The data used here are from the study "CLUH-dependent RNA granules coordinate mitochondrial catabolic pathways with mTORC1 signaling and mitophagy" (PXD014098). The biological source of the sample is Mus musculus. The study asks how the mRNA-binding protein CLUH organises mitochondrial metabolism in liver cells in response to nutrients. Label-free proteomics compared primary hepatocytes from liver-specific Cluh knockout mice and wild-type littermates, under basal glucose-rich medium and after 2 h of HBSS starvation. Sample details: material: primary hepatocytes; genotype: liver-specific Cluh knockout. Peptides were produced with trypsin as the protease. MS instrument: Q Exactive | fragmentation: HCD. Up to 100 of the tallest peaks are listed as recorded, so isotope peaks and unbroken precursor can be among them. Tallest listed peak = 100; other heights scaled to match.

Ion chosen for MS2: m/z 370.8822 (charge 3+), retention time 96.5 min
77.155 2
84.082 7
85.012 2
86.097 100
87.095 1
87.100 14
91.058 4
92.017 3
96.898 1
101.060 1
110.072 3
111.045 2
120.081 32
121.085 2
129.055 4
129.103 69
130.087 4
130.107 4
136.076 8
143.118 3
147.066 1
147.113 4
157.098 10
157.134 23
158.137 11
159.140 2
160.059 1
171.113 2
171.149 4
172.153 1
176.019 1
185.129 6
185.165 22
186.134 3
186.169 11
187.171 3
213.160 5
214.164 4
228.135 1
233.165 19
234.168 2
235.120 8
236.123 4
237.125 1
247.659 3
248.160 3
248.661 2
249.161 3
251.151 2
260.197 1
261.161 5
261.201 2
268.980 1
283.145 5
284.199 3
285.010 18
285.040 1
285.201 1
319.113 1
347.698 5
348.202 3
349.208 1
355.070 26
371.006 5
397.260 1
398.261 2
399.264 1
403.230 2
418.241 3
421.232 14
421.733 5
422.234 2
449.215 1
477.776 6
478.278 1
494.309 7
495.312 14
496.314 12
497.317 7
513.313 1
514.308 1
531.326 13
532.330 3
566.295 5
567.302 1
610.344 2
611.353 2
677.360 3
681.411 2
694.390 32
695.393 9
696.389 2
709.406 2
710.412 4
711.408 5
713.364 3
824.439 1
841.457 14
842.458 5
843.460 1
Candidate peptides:
- GVIFYLRDK: 0.99
Mass error: +1.3 ppm | Explained intensity: 62%
Fragment ions: 84.082 -> immonium K-NH3, 86.097 -> immonium L/I, 87.100 -> immonium L/I iso1, 120.081 -> immonium F, 121.085 -> immonium F iso1, 129.103 -> a2, 130.087 -> y1-NH3, 130.107 -> a2 iso1, 136.076 -> immonium Y, 147.113 -> y1, 157.098 -> b2, 185.165 -> int VI-CO, 213.160 -> int VI, 233.165 -> int IF-CO, 234.168 -> int IF-CO iso1, 261.161 -> int IF, 347.698 -> y5++, 348.202 -> y5++ iso1, 418.241 -> y3, 421.232 -> y6++, 421.733 -> y6++ iso1, 422.234 -> y6++ iso2, 477.776 -> y7++, 478.278 -> y7++ iso1, 513.313 -> y4-H2O, 531.326 -> y4, 532.330 -> y4 iso1, 677.360 -> y5-NH3, 694.390 -> y5, 695.393 -> y5 iso1, 824.439 -> y6-NH3, 841.457 -> y6, 842.458 -> y6 iso1, 843.460 -> y6 iso2